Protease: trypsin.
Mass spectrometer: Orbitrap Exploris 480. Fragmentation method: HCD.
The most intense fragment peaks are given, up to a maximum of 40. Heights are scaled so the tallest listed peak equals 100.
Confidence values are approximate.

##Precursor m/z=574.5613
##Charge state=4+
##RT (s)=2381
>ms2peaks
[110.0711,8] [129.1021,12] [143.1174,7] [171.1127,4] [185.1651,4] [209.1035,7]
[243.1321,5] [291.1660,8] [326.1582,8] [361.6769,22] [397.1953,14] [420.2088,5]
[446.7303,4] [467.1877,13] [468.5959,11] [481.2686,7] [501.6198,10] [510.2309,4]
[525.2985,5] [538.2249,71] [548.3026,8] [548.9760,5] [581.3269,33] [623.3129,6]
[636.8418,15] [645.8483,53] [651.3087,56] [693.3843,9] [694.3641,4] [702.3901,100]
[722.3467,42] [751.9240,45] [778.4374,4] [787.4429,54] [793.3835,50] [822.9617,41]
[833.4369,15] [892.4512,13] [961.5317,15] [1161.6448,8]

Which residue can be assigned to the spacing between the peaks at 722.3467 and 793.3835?
With a residue mass of 71.0371, alanine (A) matches the gap of 71.0368.

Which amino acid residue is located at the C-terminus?
It is lysine (K).

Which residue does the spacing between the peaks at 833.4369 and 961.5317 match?
The interval measures 128.0948 and matches lysine (K), residue mass 128.0950.

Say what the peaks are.
702.3901: y13^2+, 538.2249: b5, 651.3087: b6, 787.4429: y15^2+, 645.8483: y12^2+, 793.3835: b8, 751.9240: y14^2+, 722.3467: b7, 822.9617: y16^2+, 581.3269: y11^2+, 361.6769: b7^2+, 833.4369: y8, 961.5317: y9, 636.8418: y12-H2O^2+, 397.1953: b8^2+, 892.4512: b9, 467.1877: b4, 129.1021: y1-H2O, 468.5959: y13^3+, 501.6198: y14^3+, 693.3843: y13-H2O^2+, 326.1582: b6^2+, 110.0711: imm H, 291.1660: y3, 1161.6448: y11, 548.3026: y5, 143.1174: internal AV-CO, 481.2686: y9^2+, 209.1035: b2, 623.3129: a6, 243.1321: internal LE, 525.2985: y15^3+, 548.9760: y16^3+, 420.2088: y4, 510.2309: a5, 778.4374: y15-H2O^2+, 171.1127: internal AV, 446.7303: b9^2+

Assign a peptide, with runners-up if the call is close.
HAEEALAAVLESIKEGVKESGK
P(correct): 99%